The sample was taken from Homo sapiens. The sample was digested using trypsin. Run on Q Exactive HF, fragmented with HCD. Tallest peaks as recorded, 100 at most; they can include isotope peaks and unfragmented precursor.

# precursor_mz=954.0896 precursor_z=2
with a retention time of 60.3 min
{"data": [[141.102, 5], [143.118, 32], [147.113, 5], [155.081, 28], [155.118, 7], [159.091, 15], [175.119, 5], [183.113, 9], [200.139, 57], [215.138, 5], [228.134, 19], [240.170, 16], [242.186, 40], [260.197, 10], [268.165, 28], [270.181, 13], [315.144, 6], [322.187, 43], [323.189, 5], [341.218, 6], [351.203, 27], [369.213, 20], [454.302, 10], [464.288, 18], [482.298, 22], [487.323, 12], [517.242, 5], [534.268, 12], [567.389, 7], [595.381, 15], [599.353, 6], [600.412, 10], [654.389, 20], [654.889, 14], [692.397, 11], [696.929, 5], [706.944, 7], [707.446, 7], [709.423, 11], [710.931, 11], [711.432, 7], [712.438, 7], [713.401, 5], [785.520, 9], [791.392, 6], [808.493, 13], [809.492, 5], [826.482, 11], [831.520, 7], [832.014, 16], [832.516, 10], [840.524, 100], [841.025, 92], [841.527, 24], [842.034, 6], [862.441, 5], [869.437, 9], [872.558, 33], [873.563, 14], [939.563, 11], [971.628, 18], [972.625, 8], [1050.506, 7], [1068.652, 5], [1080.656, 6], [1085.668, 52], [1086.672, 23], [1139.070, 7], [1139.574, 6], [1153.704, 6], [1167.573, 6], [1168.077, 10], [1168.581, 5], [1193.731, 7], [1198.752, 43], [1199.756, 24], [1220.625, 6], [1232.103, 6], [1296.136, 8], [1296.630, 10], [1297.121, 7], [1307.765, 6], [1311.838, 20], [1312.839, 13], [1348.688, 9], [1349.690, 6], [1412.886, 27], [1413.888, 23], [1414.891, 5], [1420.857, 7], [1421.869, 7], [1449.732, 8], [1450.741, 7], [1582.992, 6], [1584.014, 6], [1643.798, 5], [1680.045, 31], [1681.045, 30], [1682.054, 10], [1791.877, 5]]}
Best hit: NIPGITLLNVSK[+57.0215]LNILK
Confidence: 90%
Modifications: carbamidomethylation on K12
Calculated mass: 1906.1615 Da
Mass error: +1.6 ppm
Bond coverage: 13 of 16
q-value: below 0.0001
Protein match: Large ribosomal subunit protein uL4 (RPL4, P36578)
Position in protein: 223-239
Protein's organism: Homo sapiens
Precursor neutral mass: 1906.165 Da
Identified fragments: 147.11 y1, 155.08 PG internal, 200.14 a2, 215.14 IT internal, 228.13 b2, 242.19 y2-H2O, 260.20 y2, 268.17 IPG internal, 341.22 LLN internal, 369.21 PGIT internal, 454.30 LNIL internal, 482.30 PGITL internal, 487.32 y4, 595.38 PGITLL internal, 600.41 y5, 654.39 b12^2, 654.89 b12^2 isotope, 692.40 b7-NH3, 706.94 y12^2, 707.45 y12^2 isotope, 709.42 b7, 710.93 b13^2, 711.43 b13^2 isotope, 785.52 y6, 831.52 y15-H2O^2, 832.01 y15-NH3^2, 832.52 y15-NH3^2 isotope, 840.52 y15^2, 841.03 y15^2 isotope, 841.53 y15^2 2nd isotope, 842.03 y15^2 3rd isotope, 872.56 y7, 873.56 y7 isotope, 971.63 y8, 972.63 y8 isotope, 1068.65 y9-NH3, 1085.67 y9, 1086.67 y9 isotope, 1198.75 y10, 1199.76 y10 isotope, 1307.77 b12, 1311.84 y11, 1312.84 y11 isotope, 1412.89 y12, 1413.89 y12 isotope, 1414.89 y12 2nd isotope, 1420.86 b13, 1421.87 b13 isotope, 1582.99 y14, 1680.05 y15, 1681.05 y15 isotope, 1682.05 y15 2nd isotope